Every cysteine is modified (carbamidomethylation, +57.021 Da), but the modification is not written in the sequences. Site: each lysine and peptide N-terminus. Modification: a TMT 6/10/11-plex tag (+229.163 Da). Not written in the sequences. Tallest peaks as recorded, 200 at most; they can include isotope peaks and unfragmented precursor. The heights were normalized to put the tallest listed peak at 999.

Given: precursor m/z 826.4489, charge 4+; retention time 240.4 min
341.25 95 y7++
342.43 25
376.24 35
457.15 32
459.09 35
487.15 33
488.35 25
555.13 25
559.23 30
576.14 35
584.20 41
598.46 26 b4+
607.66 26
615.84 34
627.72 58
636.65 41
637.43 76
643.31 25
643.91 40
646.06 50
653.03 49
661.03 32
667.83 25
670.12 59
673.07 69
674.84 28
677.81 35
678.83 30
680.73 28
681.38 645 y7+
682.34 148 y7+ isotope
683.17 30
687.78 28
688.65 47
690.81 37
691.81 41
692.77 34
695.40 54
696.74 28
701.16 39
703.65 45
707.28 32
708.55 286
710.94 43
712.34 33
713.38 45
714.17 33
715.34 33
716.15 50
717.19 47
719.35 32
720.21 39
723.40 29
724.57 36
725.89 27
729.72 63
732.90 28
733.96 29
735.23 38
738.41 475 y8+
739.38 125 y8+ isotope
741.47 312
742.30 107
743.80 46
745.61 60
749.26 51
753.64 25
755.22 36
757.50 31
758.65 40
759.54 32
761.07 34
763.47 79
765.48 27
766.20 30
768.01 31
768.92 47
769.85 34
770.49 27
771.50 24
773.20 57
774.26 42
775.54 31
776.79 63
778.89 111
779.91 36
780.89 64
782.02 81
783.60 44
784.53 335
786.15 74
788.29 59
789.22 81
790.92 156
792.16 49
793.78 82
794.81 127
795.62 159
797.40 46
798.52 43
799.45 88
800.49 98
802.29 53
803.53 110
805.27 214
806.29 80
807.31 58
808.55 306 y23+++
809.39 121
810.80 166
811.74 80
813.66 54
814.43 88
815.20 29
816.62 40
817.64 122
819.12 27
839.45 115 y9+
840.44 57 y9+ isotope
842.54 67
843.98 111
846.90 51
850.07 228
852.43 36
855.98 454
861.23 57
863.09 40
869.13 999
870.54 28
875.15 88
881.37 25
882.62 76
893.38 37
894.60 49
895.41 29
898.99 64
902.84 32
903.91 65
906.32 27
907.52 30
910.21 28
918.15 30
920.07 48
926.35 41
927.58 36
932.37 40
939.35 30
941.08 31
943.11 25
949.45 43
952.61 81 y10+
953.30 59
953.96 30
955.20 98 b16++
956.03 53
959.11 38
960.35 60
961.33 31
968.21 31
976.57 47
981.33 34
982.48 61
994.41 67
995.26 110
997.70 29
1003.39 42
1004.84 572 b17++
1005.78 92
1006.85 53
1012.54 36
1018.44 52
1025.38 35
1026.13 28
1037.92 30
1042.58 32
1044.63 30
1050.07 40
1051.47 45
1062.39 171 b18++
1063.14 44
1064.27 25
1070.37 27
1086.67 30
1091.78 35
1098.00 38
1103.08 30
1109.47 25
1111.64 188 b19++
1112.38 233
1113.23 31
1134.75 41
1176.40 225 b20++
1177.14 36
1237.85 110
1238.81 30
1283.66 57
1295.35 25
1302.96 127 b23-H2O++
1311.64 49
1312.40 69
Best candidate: VIGVLVADLSLTDM[Oxidation]HVVDVELTGPPGPTGR (90%)
Theoretical neutral mass: 3301.7795 Da
Matched intensity: 23%
Backbone bonds with an ion: 10 of 29
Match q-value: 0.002
Order not shown by the fragments: V1-V4, L5-A7, D8-V16, P24-R30

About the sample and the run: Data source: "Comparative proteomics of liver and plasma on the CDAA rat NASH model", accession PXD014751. The sample analysed here came from Rattus norvegicus. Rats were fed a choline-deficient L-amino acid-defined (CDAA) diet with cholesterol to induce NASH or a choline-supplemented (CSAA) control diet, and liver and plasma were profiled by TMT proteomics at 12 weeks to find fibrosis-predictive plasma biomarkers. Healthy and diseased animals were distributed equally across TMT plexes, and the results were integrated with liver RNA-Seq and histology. Sample conditions: strain: Han Wistar (RjHan:WI); time: 12 weeks on diet; diet: CDAA and CSAA animals mixed in one TMT plex. Proteins were proteolysed with trypsin. How were the spectra acquired? On Orbitrap Fusion Lumos, using CID. The fragment scans are low resolution (about ±0.5 m/z).